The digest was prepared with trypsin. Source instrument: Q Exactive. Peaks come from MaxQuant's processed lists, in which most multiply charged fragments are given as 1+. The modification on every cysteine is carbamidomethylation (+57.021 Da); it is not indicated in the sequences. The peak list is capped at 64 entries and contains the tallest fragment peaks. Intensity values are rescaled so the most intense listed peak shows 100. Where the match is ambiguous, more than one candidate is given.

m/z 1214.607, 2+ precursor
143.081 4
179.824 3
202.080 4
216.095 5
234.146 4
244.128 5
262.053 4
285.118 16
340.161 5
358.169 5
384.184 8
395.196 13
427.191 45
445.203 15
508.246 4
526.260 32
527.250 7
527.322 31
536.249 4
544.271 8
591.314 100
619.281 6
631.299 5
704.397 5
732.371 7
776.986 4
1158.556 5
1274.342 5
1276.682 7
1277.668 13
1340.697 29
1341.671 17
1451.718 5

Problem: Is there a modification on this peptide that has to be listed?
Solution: Yep: carbamylation on the N-terminus and oxidation on M19.

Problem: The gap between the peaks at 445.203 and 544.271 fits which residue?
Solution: The distance between the peaks is 99.068, which fits the residue mass of valine (V), 99.068.

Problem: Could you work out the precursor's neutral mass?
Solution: Evaluating 2 × (m/z − 1.00728) gives 2427.199 Da.

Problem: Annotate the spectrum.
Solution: b1 at 143.081, int(NS) at 202.080, int(TN) at 216.095, b2 at 244.128, b3-H2O at 340.161, b3 at 358.169, y3 at 395.196, b4-H2O at 427.191, b4 at 445.203, b5-H2O at 526.260, b5-NH3 at 527.250, int(QPYF) at 536.249, b5 at 544.271, y5 at 591.314, b6 at 631.299, y6 at 704.397, y11-CH4SO at 1276.682, y11 at 1340.697, y12-NH3 at 1451.718

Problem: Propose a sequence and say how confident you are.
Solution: [Carbamyl]-VTNSVSSELQPYFQTLPVM[Oxidation]TK, 90%

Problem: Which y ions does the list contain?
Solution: y3, y5, y6 and y11.

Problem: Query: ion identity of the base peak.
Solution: m/z: 591.314 | Ion: y5 | Description: the last 5 residues (PVMTK), charge 1+